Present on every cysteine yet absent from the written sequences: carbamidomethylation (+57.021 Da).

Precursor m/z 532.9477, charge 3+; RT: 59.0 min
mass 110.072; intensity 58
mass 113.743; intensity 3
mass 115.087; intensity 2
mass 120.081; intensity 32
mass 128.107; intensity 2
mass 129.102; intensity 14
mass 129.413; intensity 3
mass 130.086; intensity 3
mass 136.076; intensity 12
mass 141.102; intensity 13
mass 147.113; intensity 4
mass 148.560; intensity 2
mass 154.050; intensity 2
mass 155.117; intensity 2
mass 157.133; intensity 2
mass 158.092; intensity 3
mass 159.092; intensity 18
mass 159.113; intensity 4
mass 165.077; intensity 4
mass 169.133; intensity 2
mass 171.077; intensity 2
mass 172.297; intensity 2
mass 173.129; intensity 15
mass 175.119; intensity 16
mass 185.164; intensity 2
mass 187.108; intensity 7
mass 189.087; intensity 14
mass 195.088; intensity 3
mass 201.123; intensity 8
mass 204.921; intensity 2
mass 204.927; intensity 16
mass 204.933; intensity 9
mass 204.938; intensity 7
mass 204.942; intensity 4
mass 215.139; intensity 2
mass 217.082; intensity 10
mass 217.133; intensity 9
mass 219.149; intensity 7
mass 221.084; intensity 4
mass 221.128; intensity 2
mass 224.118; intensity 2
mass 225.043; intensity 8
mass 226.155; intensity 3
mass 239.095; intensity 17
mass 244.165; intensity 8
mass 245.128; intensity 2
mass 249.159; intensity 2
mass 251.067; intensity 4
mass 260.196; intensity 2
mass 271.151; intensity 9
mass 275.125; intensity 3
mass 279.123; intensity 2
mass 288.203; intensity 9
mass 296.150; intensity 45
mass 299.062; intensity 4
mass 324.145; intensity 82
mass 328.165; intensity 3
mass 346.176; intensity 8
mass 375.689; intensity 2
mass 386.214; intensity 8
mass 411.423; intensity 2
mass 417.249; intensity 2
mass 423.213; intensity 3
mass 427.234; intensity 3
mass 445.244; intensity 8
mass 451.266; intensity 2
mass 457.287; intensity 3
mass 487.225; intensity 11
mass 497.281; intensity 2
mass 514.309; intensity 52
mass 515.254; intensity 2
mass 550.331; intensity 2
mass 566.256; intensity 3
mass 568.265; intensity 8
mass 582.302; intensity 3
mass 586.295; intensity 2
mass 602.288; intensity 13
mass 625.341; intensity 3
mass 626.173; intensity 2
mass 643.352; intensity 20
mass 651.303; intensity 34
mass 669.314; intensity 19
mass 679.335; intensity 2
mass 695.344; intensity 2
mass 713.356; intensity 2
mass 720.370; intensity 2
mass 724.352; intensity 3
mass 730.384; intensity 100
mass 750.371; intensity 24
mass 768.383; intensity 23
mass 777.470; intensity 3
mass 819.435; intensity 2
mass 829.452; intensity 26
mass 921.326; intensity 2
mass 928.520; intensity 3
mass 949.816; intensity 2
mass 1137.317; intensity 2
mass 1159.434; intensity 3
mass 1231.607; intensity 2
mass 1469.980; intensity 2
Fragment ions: [(110.072, "imm H"), (120.081, "imm F"), (129.102, "y1-H2O+"), (130.086, "y1-NH3+"), (147.113, "y1+"), (159.092, "imm W"), (159.113, "int VS-CO"), (173.129, "int TV-CO"), (187.108, "int VS"), (189.087, "int SE-CO"), (201.123, "int TV"), (217.082, "int SE"), (217.133, "int PF-CO"), (226.155, "y2-H2O+"), (244.165, "y2+"), (245.128, "int PF"), (271.151, "int GGR"), (296.150, "a2+"), (324.145, "b2+"), (328.165, "int PFT-H2O"), (346.176, "int PFT"), (375.689, "b6-H2O++"), (445.244, "int PFTV"), (457.287, "y4+"), (497.281, "y5-NH3+"), (514.309, "y5+"), (568.265, "b4+"), (625.341, "y6-H2O+"), (643.352, "y6+"), (651.303, "b5-H2O+"), (669.314, "b5+"), (713.356, "y7-NH3+"), (730.384, "y7+"), (750.371, "b6-H2O+"), (768.383, "b6+"), (829.452, "y8+"), (928.520, "y9+")]
Peptide candidates:
- HWPFTVVSEGGRPK, very strong
Modified residues: none
Elemental formula: C74H109N21O19
Calculated monoisotopic mass: 1595.8209 Da
Mass error: +0.3 ppm
Bond coverage: 10 of 13
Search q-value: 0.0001
Residues the ladder does not order: H1-W2, P3-F4, G11-R12

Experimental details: The digestion used trypsin. Mass spectrometer used: Q Exactive.